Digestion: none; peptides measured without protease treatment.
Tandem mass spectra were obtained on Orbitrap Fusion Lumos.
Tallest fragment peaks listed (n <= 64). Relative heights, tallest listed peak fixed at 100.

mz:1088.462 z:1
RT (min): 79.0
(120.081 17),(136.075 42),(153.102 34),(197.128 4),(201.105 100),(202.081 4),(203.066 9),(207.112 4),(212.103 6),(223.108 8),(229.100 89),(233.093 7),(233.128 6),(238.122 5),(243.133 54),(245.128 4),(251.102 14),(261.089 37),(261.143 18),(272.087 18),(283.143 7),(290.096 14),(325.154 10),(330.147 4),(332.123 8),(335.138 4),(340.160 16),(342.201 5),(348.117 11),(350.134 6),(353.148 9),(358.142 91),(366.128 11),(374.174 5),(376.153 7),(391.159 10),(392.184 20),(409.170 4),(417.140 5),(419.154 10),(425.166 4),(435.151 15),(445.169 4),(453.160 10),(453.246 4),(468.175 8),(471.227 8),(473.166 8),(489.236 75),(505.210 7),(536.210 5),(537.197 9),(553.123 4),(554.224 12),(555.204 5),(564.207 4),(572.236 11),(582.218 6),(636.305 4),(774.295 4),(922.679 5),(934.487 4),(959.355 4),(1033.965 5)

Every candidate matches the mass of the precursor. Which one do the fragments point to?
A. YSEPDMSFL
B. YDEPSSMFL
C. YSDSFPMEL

C, YSDSFPMEL.

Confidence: almost certain
What each peak is: 358.14: internal-PME; 489.24: y4; 243.13: y2-H2O; 136.08: imm. Y; 392.18: y3; 261.14: y2; 272.09: internal-SDS-H2O; 120.08: imm. F; 435.15: b4-H2O; 290.10: internal-SDS; 251.10: b2; 366.13: b3; 453.16: b4; 332.12: internal-DSF-H2O; 223.11: a2; 471.23: y4-H2O; 505.21: internal-FPME; 350.13: internal-DSF; 582.22: b5-H2O; 374.17: y3-H2O; 425.17: a4; 636.31: y5